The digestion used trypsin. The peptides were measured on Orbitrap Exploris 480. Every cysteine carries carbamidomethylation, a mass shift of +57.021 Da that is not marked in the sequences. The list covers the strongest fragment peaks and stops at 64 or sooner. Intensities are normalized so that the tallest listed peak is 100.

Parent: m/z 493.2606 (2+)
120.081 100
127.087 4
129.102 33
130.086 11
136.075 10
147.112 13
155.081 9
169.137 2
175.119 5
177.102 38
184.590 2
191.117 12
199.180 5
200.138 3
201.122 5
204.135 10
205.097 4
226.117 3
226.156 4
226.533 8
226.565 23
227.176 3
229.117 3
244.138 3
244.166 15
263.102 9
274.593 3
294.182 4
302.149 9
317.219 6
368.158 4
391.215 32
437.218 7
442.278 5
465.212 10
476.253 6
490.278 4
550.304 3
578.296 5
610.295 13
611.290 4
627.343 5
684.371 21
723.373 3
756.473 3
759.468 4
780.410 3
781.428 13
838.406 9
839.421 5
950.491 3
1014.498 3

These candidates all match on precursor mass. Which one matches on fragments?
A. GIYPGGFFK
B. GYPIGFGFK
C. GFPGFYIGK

GFPGFYIGK, choice C.

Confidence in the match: firm, 99%
Matched peaks: 147.112 y1+; 204.135 y2+; 317.219 y3+; 627.343 y5+; 684.371 y6+; 781.428 y7+; 391.215 y7++; 205.097 b2+; 302.149 b3+; 839.421 b8+; 129.102 y1-H2O+; 130.086 y1-NH3+; 177.102 a2+; 127.087 PG-CO internal; 155.081 PG internal; 368.158 GFY internal; 465.212 PGFY internal; 578.296 PGFYI internal; 120.081 immonium F; 136.075 immonium Y